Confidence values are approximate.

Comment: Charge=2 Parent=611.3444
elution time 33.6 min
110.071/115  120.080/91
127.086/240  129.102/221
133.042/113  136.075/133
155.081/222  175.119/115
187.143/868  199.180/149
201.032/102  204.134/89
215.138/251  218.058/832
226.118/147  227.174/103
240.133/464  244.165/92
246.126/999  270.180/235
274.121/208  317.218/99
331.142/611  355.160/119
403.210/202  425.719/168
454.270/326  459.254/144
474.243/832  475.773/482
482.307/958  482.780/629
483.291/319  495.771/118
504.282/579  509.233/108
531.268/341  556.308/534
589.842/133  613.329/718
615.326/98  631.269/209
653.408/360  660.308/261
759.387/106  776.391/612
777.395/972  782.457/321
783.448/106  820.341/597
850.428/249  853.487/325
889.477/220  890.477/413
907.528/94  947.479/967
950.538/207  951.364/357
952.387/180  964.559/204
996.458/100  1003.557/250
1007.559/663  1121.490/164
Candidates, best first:
* TLGPAEK[Carbamyl]PPLR | probable
Formula: C54H92N16O16
Calculated monoisotopic mass: 1220.6877 Da
Mass error: -11.0 ppm
Intensity explained: 26%
Backbone bonds with an ion: 7 of 10
Source protein: CapZ-interacting protein (RCSD1, Q6JBY9)
Measured neutral mass: 1220.674 Da
Order not fixed by the main ion series: T1-L2, P8-L10
Fragment assignments:
  482.31 y(4)
  187.14 a(2)
  1007.56 y(9)
  504.28 y(9)^2+
  475.77 y(8)^2+
  653.41 y(5)
  853.49 y(7)
  782.46 y(6)
  215.14 b(2)
  950.54 y(8)
  226.12 int(GPA)
  355.16 int(GPAE)
  495.77 y(9)-NH3^2+
  175.12 y(1)
  244.17 a(3)

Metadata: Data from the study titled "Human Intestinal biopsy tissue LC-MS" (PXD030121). Species sampled: Homo sapiens. Proteolysis: trypsin. Fragmentation was carried out by HCD, with Orbitrap Exploris 480 as the instrument.